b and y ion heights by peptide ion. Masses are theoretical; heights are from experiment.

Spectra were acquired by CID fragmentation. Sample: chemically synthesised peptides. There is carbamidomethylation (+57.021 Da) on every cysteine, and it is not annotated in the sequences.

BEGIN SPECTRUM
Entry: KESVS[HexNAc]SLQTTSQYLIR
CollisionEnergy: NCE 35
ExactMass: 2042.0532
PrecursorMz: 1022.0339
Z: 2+
MZ|Intensity|label
345.177|2|b3
401.287|20|y3
444.245|12|b4
531.769|17|b8++
555.301|1|y9++
564.350|44|y4
582.293|1|b9++
611.843|2|y10++
676.333|2|b11++
692.409|24|y5
779.441|52|y6
821.894|1|b13++
880.489|60|y7
893.465|7|y14++
934.473|2|b7
957.986|13|y15++
981.536|100|y8
1062.531|14|b8
1109.595|100|y9
1163.579|3|b9
1222.679|34|y10
1264.627|5|b10
1309.711|71|y11
1351.659|1|b11
1479.717|4|b12
1599.822|19|y12
1642.781|6|b13
1698.891|3|y13
1755.865|4|b14
1785.923|21|y14
1868.949|15|b15
1914.965|4|y15
END SPECTRUM

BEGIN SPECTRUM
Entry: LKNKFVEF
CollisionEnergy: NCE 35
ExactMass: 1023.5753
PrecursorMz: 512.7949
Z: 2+
MZ|Intensity|label
166.086|21|y1
242.186|20|b2
295.129|8|y2
316.200|1|b5++
356.229|5|b3
365.734|5|b6++
394.197|4|y3
430.255|86|b7++
456.253|38|y7++
484.324|14|b4
541.266|7|y4
631.393|7|b5
669.361|11|y5
730.461|46|b6
783.404|100|y6
859.504|32|b7
911.499|2|y7
END SPECTRUM

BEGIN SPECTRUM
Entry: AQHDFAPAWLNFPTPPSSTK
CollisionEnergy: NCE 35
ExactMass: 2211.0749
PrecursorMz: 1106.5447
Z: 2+
MZ|Intensity|label
337.162|2|b3
452.189|6|b4
519.277|2|y5
599.257|13|b5
616.330|33|y6
626.299|2|b11++
670.294|52|b6
717.378|2|y7
767.347|3|b7
771.901|3|y14++
807.420|2|y15++
814.430|31|y8
838.384|9|b8
847.410|2|b15++
880.954|3|y16++
895.936|2|b16++
938.467|2|y17++
939.452|2|b17++
961.499|18|y9
982.968|4|b18++
1006.997|58|y18++
1024.464|22|b9
1033.492|4|b19++
1071.026|8|y19++
1075.542|38|y10
1137.548|16|b10
1188.626|26|y11
1251.591|13|b11
1374.705|14|y12
1398.659|26|b12
1445.742|2|y13
1495.712|3|b13
1542.795|100|y14
1596.759|13|b14
1613.832|17|y15
1760.901|10|y16
1875.928|4|y17
1877.897|2|b17
END SPECTRUM

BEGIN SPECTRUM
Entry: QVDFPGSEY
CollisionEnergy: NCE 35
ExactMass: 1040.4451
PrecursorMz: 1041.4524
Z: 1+
MZ|Intensity|label
343.161|1|b3
490.230|2|b4
552.230|100|y5
587.282|1|b5
644.304|2|b6
699.298|20|y6
731.336|4|b7
814.325|4|y7
860.378|26|b8
END SPECTRUM

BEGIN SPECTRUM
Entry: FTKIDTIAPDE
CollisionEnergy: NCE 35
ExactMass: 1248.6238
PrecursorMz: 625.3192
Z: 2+
MZ|Intensity|label
249.123|1|b2
263.087|5|y2
360.140|72|y3
377.218|2|b3
431.177|61|y4
490.302|3|b4
494.279|2|b9++
544.261|3|y5
551.793|4|b10++
605.329|7|b5
645.309|3|y6
706.377|3|b6
760.336|2|y7
819.461|64|b7
873.420|8|y8
890.498|100|b8
1001.515|6|y9
1102.578|2|b10
END SPECTRUM

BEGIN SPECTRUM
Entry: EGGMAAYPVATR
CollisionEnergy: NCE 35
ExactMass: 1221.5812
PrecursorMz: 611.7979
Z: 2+
MZ|Intensity|label
244.093|3|b3
276.167|4|y2
347.204|8|y3
375.133|5|b4
446.170|13|b5
490.255|1|y9++
517.208|25|b6
518.766|1|y10++
543.325|100|y5
680.271|26|b7
706.388|81|y6
777.324|55|b8
848.462|33|y8
876.392|2|b9
947.429|3|b10
979.503|2|y9
1048.477|2|b11
END SPECTRUM

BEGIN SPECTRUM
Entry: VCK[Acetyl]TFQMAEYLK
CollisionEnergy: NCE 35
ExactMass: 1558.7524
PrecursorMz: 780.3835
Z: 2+
MZ|Intensity|label
260.197|24|y2
403.697|2|b6++
423.260|29|y3
430.212|37|b3
469.217|3|b7++
504.736|6|b8++
515.257|2|y8++
531.260|19|b4
552.303|33|y4
569.257|7|b9++
623.340|37|y5
650.834|34|y10++
678.328|14|b5
707.331|8|b11++
730.849|84|y11++
754.380|44|y6
806.387|9|b6
882.439|41|y7
937.427|17|b7
1008.464|20|b8
1029.507|64|y8
1130.555|94|y9
1137.507|30|b9
1300.661|100|y10
1413.654|22|b11
END SPECTRUM

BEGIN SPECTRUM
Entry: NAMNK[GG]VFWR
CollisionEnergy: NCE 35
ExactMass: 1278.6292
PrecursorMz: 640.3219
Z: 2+
MZ|Intensity|label
186.087|3|b2
317.128|14|b3
361.198|56|y2
425.240|3|y5++
431.171|7|b4
460.226|1|b7++
482.262|7|y6++
508.267|93|y3
547.782|100|y7++
553.266|4|b8++
583.300|77|y8++
607.335|68|y4
673.309|21|b5
772.377|33|b6
849.473|29|y5
919.445|28|b7
963.516|57|y6
1094.556|23|y7
1105.525|20|b8
END SPECTRUM

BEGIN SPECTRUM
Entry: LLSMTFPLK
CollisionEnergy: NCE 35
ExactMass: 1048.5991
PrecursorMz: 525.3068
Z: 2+
MZ|Intensity|label
227.175|30|b2
314.207|2|b3
357.250|6|y3
368.707|4|y6++
412.223|8|y7++
445.248|4|b4
468.765|4|y8++
546.296|4|b5
605.366|10|y5
693.364|4|b6
736.406|6|y6
790.417|4|b7
823.438|100|y7
903.501|4|b8
936.522|2|y8
END SPECTRUM

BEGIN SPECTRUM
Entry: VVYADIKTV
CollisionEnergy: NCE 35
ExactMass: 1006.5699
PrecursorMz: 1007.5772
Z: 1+
MZ|Intensity|label
347.229|7|y3
362.207|2|b3
433.245|4|b4
460.313|8|y4
548.271|36|b5
575.340|5|y5
646.377|5|y6
661.356|76|b6
789.451|18|b7
809.440|18|y7
890.498|100|b8
908.509|4|y8
END SPECTRUM

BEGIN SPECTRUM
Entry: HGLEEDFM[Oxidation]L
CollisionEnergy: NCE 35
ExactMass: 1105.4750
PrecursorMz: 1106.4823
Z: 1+
MZ|Intensity|label
426.206|4|y3
437.214|11|b4
541.233|3|y4
566.257|21|b5
670.275|2|y5
681.284|90|b6
799.318|5|y6
828.352|100|b7
912.402|17|y7
969.423|18|y8
975.388|98|b8
END SPECTRUM

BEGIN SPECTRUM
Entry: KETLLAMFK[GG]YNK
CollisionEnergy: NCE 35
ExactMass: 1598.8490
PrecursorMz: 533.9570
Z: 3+
MZ|Intensity|label
258.145|3|b2
261.156|11|y2
328.703|7|b6++
333.682|7|y4++
394.223|4|b7++
407.216|42|y5++
424.219|45|y3
467.757|7|b8++
472.277|48|b4
508.255|39|y7++
564.797|3|y8++
585.361|38|b5
588.826|25|b9++
621.339|4|y9++
656.398|100|b6
666.357|50|y4
670.358|12|b10++
671.863|8|y10++
727.379|40|b11++
736.384|14|y11++
787.438|65|b7
813.425|52|y5
934.507|11|b8
944.466|11|y6
1015.503|5|y7
END SPECTRUM